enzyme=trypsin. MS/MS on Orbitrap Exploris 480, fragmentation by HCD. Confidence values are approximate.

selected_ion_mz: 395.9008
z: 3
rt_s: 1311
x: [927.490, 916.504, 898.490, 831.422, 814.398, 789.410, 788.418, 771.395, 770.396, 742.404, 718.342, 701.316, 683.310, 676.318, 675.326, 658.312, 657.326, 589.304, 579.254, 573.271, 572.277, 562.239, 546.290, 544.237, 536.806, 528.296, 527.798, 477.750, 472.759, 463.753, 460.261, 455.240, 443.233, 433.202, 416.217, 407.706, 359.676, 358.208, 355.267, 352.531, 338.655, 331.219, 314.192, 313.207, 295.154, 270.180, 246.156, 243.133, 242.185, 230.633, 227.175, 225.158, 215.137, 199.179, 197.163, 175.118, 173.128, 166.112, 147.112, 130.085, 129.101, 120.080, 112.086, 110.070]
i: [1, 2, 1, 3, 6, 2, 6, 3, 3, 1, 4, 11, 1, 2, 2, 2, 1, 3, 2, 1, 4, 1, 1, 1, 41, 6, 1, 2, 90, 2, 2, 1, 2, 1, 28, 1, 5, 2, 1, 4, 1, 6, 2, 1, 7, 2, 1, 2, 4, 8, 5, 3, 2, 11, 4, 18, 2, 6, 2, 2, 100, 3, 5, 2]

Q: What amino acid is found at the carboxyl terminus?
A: That is arginine (R).

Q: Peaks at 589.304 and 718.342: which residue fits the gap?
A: The gap comes to 129.038. The residue that fits is glutamate (E), residue mass 129.043.

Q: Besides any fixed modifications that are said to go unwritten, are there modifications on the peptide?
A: No, there is none to report.

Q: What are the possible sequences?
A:
* LKLLEEERR, 99%

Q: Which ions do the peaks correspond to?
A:
175.118  y1
331.219  y2
166.112  y2++
460.261  y3
230.633  y3++
589.304  y4
295.154  y4++
718.342  y5
359.676  y5++
831.422  y6
416.217  y6++
472.759  y7++
536.806  y8++
358.208  y8+++
242.185  b2
355.267  b3
313.207  y2-H2O
314.192  y2-NH3
443.233  y3-NH3
572.277  y4-NH3
701.316  y5-NH3
814.398  y6-NH3
407.706  y6-NH3++
927.490  y7-NH3
463.753  y7-H2O++
527.798  y8-H2O++
528.296  y8-NH3++
225.158  b2-NH3
199.179  LL-CO internal
215.137  LE-CO internal
227.175  LL internal
243.133  LE internal
112.086  R-NH3 immonium